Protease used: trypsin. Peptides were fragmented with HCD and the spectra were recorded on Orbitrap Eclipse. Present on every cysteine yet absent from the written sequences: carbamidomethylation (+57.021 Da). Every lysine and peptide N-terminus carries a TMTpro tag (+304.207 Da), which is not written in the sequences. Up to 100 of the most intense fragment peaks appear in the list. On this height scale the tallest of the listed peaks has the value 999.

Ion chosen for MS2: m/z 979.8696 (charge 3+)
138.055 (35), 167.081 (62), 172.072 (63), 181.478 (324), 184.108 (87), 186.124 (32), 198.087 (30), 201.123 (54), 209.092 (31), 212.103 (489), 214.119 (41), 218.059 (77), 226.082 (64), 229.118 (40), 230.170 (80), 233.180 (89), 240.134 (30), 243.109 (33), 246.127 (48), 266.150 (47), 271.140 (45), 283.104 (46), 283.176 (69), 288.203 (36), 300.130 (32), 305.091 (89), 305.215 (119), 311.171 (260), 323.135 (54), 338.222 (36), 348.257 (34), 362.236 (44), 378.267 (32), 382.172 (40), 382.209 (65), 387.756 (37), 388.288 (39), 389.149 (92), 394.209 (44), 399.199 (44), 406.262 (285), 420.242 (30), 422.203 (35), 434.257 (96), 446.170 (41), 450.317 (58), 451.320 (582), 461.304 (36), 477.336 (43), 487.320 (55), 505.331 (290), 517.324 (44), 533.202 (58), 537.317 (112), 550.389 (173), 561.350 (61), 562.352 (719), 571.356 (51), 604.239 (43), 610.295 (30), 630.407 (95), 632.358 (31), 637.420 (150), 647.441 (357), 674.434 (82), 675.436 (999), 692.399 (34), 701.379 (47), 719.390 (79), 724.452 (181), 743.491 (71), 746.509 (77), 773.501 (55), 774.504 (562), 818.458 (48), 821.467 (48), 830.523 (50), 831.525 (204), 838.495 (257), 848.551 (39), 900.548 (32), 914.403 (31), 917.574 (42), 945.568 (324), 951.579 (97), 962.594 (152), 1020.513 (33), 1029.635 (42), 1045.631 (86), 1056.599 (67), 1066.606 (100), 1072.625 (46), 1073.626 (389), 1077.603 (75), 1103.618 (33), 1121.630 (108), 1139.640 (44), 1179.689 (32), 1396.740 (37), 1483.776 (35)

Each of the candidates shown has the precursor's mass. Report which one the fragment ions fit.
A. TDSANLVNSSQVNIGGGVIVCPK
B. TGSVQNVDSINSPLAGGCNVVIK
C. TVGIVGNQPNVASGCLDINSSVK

Answer: C
Matches among the b and y ions: 2 for A, 2 for B and 18 for C.

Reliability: 99%
Ions assigned:
172.07  internal GN
184.11  internal PN-CO
186.12  internal NV-CO
201.12  internal LD-CO
212.10  internal PN
214.12  internal NV
218.06  internal GC
229.12  internal LD
243.11  internal NQ
271.14  internal VGN
300.13  internal GNQ
305.09  internal SGC
305.22  tag ion
311.17  internal PNV
378.27  a(1)
382.21  internal PNVA
389.15  internal CLD
399.20  internal VGNQ
406.26  b(1)
446.17  internal GCLD
451.32  y(1)
477.34  a(2)
487.32  b(2)-H2O
505.33  b(2)
550.39  y(2)
562.35  b(3)
637.42  y(3)
647.44  a(4)
675.44  b(4)
724.45  y(4)
746.51  a(5)
774.50  b(5)
821.47  y(5)-NH3
831.53  b(6)
838.50  y(5)
917.57  a(7)
945.57  b(7)
951.58  y(6)
1045.63  a(8)
1056.60  b(8)-NH3
1066.61  y(7)
1073.63  b(8)
1179.69  y(8)
1396.74  y(10)
1483.78  y(11)